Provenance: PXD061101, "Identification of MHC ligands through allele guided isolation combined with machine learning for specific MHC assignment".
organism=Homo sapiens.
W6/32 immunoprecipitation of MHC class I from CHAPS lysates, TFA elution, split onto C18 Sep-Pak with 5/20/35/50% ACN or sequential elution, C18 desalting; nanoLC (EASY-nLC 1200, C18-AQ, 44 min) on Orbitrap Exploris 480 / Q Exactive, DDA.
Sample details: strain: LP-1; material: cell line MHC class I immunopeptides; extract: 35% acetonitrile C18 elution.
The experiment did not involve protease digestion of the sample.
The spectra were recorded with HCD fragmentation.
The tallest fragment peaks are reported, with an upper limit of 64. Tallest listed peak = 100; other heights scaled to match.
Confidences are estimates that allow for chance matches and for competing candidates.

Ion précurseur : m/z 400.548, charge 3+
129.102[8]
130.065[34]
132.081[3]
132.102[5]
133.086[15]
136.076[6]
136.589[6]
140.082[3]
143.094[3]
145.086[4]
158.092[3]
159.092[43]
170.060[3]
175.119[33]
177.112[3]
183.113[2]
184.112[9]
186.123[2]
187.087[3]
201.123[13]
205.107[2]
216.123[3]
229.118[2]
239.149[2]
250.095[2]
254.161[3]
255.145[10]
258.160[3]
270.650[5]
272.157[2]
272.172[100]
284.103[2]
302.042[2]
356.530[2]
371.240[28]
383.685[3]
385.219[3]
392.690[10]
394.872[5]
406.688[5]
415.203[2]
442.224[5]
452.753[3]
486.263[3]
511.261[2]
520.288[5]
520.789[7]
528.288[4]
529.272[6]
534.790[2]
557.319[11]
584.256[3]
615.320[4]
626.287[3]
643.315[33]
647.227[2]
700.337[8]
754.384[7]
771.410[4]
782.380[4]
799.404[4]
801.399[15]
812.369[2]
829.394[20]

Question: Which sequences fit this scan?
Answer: DLRGSNWVPR [very high]

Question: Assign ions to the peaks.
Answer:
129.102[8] none
130.065[34] none
132.081[3] none
132.102[5] none
133.086[15] none
136.076[6] none
136.589[6] y2^2
140.082[3] none
143.094[3] none
145.086[4] none
158.092[3] y1-NH3
159.092[43] immonium W
170.060[3] none
175.119[33] y1
177.112[3] none
183.113[2] none
184.112[9] none
186.123[2] y3^2
187.087[3] none
201.123[13] a2
205.107[2] none
216.123[3] none
229.118[2] b2
239.149[2] none
250.095[2] none
254.161[3] y2-H2O
255.145[10] y2-NH3
258.160[3] none
270.650[5] y4-NH3^2
272.157[2] none
272.172[100] y2
284.103[2] none
302.042[2] none
356.530[2] none
371.240[28] y3
383.685[3] none
385.219[3] b3
392.690[10] none
394.872[5] p-NH3^3
406.688[5] b7-NH3^2
415.203[2] b7^2
442.224[5] none
452.753[3] none
486.263[3] y8^2
511.261[2] b5-H2O
520.288[5] none
520.789[7] none
528.288[4] none
529.272[6] b5
534.790[2] none
557.319[11] y4
584.256[3] none
615.320[4] a6
626.287[3] b6-NH3
643.315[33] b6
647.227[2] none
700.337[8] none
754.384[7] none
771.410[4] none
782.380[4] none
799.404[4] none
801.399[15] a7
812.369[2] b7-NH3
829.394[20] b7